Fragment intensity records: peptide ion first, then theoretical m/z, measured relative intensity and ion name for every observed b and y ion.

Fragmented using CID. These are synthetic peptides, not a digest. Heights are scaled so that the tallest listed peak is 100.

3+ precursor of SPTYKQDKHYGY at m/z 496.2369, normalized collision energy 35
182.081 8 y1
185.092 8 b2
239.103 5 y2
334.164 15 y5 2+
402.166 15 y3
410.695 5 b7 2+
449.203 3 b4
455.706 8 y7 2+
474.743 23 b8 2+
519.754 14 y8 2+
539.225 2 y4
543.272 5 b9 2+
577.298 2 b5
601.285 42 y9 2+
624.804 9 b10 2+
651.809 100 y10 2+
653.315 54 b11 2+
667.320 3 y5
700.336 17 y11 2+
782.347 2 y6
820.384 6 b7

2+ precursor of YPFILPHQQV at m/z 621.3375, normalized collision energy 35
246.145 5 y2
261.123 24 b2
361.203 2 y6 2+
374.203 9 y3
408.192 24 b3
417.745 1 y7 2+
491.279 18 y8 2+
498.769 12 b8 2+
511.262 16 y4
521.276 36 b4
539.806 100 y9 2+
562.798 82 b9 2+
608.315 98 y5
634.360 27 b5
721.399 82 y6
731.413 2 b6
834.483 39 y7
868.472 24 b7
981.552 51 y8
996.530 18 b8
1078.604 4 y9

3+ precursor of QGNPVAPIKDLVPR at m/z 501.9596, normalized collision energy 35
272.172 2 y2
300.130 1 b3
364.227 2 y6 2+
371.240 4 y3
469.295 11 y8 2+
484.324 4 y4
496.251 100 b5
554.348 3 y10 2+
599.351 4 y5
602.874 21 y11 2+
659.896 5 y12 2+
688.406 2 y13 2+
727.446 1 y6

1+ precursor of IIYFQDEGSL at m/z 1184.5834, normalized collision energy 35
390.239 3 b3
520.225 5 y5
537.307 6 b4
648.284 16 y6
665.366 23 b5
780.393 21 b6
795.352 37 y7
909.435 44 b7
958.415 50 y8
966.457 36 b8
1053.489 100 b9
1071.499 9 y9

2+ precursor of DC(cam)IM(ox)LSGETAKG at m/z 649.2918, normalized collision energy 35
204.134 10 y2
275.171 9 y3
276.065 29 b2
376.219 34 y4
389.149 19 b3
455.221 2 y9 2+
505.262 11 y5
536.184 50 b4
562.283 67 y6
591.778 11 y11 2+
611.776 10 b11 2+
649.315 2 y7
736.300 36 b6
762.399 67 y8
793.322 6 b7
909.435 100 y9
922.365 30 b8
1022.519 53 y10
1023.412 40 b9
1094.449 40 b10

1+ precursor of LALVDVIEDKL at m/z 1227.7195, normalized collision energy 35
375.224 4 y3
397.281 10 b4
504.266 9 y4
512.308 59 b5
611.376 100 b6
617.350 36 y5
716.419 50 y6
724.460 64 b7
831.446 43 y7
853.503 40 b8
930.514 14 y8
968.530 100 b9
1043.598 28 y9
1096.625 93 b10
1114.635 83 y10

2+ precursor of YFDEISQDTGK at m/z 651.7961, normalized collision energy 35
204.134 2 y2
305.182 6 y3
311.139 20 b2
420.209 12 y4
426.166 19 b3
496.730 1 y9 2+
548.267 12 y5
555.209 23 b4
570.264 2 y10 2+
635.299 100 y6
668.293 20 b5
748.384 36 y7
755.325 5 b6
877.426 20 y8
883.383 5 b7
992.453 97 y9
998.410 6 b8
1099.458 4 b9
1139.521 5 y10
1156.479 1 b10

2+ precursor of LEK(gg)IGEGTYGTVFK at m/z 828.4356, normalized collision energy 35
294.181 6 y2
393.250 3 y3
485.272 31 b3
494.297 3 y4
551.319 11 y5
553.280 2 b9 2+
581.791 1 b10 2+
586.303 2 y11 2+
598.356 37 b4
655.377 7 b5
681.849 11 b12 2+
707.372 67 y12 2+
714.382 14 y6
755.383 2 b13 2+
771.894 12 y13 2+
784.420 17 b6
815.430 4 y7
841.441 2 b7
872.451 28 y8
942.489 5 b8
1001.494 13 y9
1058.515 100 y10
1105.552 7 b9
1162.574 2 b10
1171.599 44 y11
1263.622 4 b11
1362.690 7 b12
1413.737 2 y12
1509.758 4 b13

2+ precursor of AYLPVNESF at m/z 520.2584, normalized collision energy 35
166.086 21 y1
235.108 22 b2
253.118 9 y2
348.192 49 b3
382.161 7 y3
445.245 3 b4
496.204 27 y4
544.313 27 b5
595.272 3 y5
658.356 14 b6
692.325 100 y6
787.398 13 b7
805.409 5 y7
874.430 33 b8

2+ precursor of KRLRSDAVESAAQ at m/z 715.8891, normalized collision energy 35
218.114 4 y2
285.203 2 b2
376.183 4 y4
378.727 19 b6 2+
398.287 2 b3
414.246 4 b7 2+
463.780 8 b8 2+
505.225 6 y5
528.301 100 b9 2+
554.389 15 b4
571.817 4 b10 2+
573.791 4 y11 2+
604.294 2 y6
607.336 31 b11 2+
641.421 4 b5
642.855 98 b12 2+
651.842 75 y12 2+
675.331 21 y7
756.448 62 b6
827.485 4 b7
926.553 2 b8
1033.491 2 y10
1055.596 2 b9
1146.575 12 y11
1284.702 2 b12

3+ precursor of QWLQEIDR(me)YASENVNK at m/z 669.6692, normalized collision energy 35
261.156 7 y2
315.145 4 b2
345.674 2 y6 2+
360.224 2 y3
381.193 2 y7 2+
428.229 6 b3
462.725 4 y8 2+
474.267 16 y4
542.283 4 b8 2+
547.783 30 y9 2+
556.288 3 b4
603.310 12 y5
605.297 28 y10 2+
623.814 5 b9 2+
659.333 9 b10 2+
661.839 47 y11 2+
685.330 4 b5
690.342 59 y6
702.849 3 b11 2+
726.360 49 y12 2+
761.379 28 y7
767.370 3 b12 2+
790.389 74 y13 2+
824.392 3 b13 2+
846.931 100 y14 2+
873.926 11 b14 2+
913.441 3 b7
924.442 11 y8
930.947 15 b15 2+
939.971 4 y15 2+

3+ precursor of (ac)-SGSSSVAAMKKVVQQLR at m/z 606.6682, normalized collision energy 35
175.119 4 y1
274.103 7 b3
288.203 2 y2
322.198 2 y5 2+
361.135 2 b4
371.732 1 y6 2+
416.262 3 y3
435.780 50 y7 2+
448.167 2 b5
499.827 5 y8 2+
538.774 1 b11 2+
544.320 27 y4
547.236 2 b6
565.347 11 y9 2+
588.308 26 b12 2+
600.866 2 y10 2+
618.273 1 b7
636.384 65 y11 2+
637.842 10 b13 2+
643.389 18 y5
685.919 60 y12 2+
689.310 2 b8
701.872 1 b14 2+
729.435 100 y13 2+
742.457 12 y6
765.901 2 b15 2+
772.951 87 y14 2+
816.467 21 y15 2+
820.351 2 b9
822.443 1 b16 2+
844.977 46 y16 2+
870.552 6 y7
998.647 1 y8
1076.541 1 b11

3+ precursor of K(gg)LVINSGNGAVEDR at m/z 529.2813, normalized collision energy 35
175.119 2 y1
259.632 6 y4 2+
290.146 8 y2
295.151 3 y5 2+
323.661 3 y6 2+
341.716 3 b5 2+
356.229 7 b2
380.683 8 y7 2+
385.232 4 b6 2+
409.194 3 y8 2+
413.743 12 b7 2+
419.188 55 y3
452.710 6 y9 2+
455.298 17 b3
470.764 23 b8 2+
499.275 22 b9 2+
509.731 29 y10 2+
518.257 100 y4
534.793 1 b10 2+
566.273 10 y11 2+
568.382 9 b4
584.328 28 b11 2+
589.294 13 y5
615.807 4 y12 2+
646.315 19 y6
648.849 13 b12 2+
672.349 6 y13 2+
682.425 7 b5
706.362 5 b13 2+
760.358 12 y7
769.457 4 b6
817.380 1 y8
826.478 5 b7
940.521 1 b8
1068.580 1 b10

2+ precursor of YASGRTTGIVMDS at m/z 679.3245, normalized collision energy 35
221.077 5 y2
235.108 3 b2
322.140 1 b3
352.117 16 y3
451.186 29 y4
454.235 3 b9 2+
490.247 9 y9 2+
503.769 25 b10 2+
518.758 1 y10 2+
535.262 4 b5
562.274 9 y11 2+
564.270 3 y5
569.290 16 b11 2+
597.793 2 y12 2+
621.291 4 y6
626.803 60 b12 2+
636.310 6 b6
722.339 3 y7
737.358 11 b7
794.379 5 b8
823.387 2 y8
907.463 100 b9
1006.532 76 b10
1036.509 3 y10
1123.541 9 y11
1137.572 16 b11